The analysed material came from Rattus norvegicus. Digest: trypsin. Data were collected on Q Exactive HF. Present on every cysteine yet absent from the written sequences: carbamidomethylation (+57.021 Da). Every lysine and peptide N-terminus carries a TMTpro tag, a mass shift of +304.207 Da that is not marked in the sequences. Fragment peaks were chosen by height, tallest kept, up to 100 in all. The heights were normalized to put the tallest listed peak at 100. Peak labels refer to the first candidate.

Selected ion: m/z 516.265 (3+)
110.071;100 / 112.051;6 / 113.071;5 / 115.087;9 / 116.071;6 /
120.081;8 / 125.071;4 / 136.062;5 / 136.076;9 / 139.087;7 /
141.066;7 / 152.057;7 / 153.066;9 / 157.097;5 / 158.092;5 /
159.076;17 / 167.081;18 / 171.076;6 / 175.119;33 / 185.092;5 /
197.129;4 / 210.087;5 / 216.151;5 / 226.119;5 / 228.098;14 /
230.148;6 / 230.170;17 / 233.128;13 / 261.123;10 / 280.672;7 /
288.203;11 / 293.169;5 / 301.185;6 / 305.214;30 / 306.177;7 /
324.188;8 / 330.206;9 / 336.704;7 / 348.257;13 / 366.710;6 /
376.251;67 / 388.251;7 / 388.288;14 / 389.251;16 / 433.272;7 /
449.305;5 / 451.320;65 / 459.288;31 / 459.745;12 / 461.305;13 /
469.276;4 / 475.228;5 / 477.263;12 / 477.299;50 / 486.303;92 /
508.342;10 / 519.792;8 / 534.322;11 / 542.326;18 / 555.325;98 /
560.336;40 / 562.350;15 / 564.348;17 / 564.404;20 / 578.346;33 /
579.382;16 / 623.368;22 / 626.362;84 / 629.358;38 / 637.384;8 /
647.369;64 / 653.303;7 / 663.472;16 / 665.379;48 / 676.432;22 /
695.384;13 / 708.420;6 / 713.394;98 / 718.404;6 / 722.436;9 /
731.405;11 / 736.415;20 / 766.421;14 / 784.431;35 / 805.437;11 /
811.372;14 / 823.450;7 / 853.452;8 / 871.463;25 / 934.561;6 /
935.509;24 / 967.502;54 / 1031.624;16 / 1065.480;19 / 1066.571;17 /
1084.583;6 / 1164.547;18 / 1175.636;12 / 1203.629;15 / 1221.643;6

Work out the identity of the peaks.
175.119 y1+ +R, 288.203 y2+ +L, 389.251 y3+ +T, 486.303 y4+ +P, 653.303 y5+ +S[Phospho], 811.372 y7+ +SA, 376.251 b1+ +A, 477.299 b2+ +T, 578.346 b3+ +T, 665.379 b4+ +S, 736.415 b5+ +A, 823.450 b6+ +S, 158.092 y1-NH3+, 469.276 y4-NH3+, 555.325 y5-H3PO4+, 626.362 y6-H3PO4+, 713.394 y7-H3PO4+, 784.431 y8-H3PO4+, 871.463 y9-H3PO4+, 459.288 b2-H2O+, 560.336 b3-H2O+, 647.369 b4-H2O+, 718.404 b5-H2O+, 805.437 b6-H2O+, 348.257 a1+, 449.305 a2+, 637.384 a4+, 708.420 a5+, 141.066 internal-SA-H2O, 159.076 internal-SA, 305.214 whole tag

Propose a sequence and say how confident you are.
1) ATTSASAS[Phospho]PTLR [firm]

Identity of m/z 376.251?
m/z: 376.251 | Ion: b1+ | Description: the first residue (A), charge 1+

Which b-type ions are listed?
b1, b2, b3, b4, b5 and b6.

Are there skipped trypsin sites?
The peptide contains none.

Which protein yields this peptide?
Auxilin (Dnajc6, A0A8I6AMT9), residues 618 to 629.